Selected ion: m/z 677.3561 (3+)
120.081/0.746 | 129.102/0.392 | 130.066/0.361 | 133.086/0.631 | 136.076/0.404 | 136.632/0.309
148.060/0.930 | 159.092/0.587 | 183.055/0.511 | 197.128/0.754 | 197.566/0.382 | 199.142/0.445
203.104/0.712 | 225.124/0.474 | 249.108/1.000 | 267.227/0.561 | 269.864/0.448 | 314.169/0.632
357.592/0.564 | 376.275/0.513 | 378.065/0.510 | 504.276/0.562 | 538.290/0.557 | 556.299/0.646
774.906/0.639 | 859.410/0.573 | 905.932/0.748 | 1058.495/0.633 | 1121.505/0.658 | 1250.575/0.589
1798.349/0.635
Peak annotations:
- 148.060: y1
- 225.124: b2-H2O
- 249.108: y2
- 314.169: b3
- 538.290: b5-H2O
- 556.299: b5
Interpretation: ELAELVSTLQSTPVVVDTE
ID confidence: 0.60
Also possible: none of these (prob. 0.40)

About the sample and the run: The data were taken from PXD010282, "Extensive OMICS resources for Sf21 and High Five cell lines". The study's record names Spodoptera frugiperda and Trichoplusia ni. Sample conditions: strain: High Five; material: cells; extract: tryptic peptides, high pH reversed-phase prefractionated; method: MaxQuant Andromeda peak list, HCD FTMS. The enzyme used for digestion was trypsin. Processing: isotope clusters collapsed and converted to charge 1; other peaks left as measured.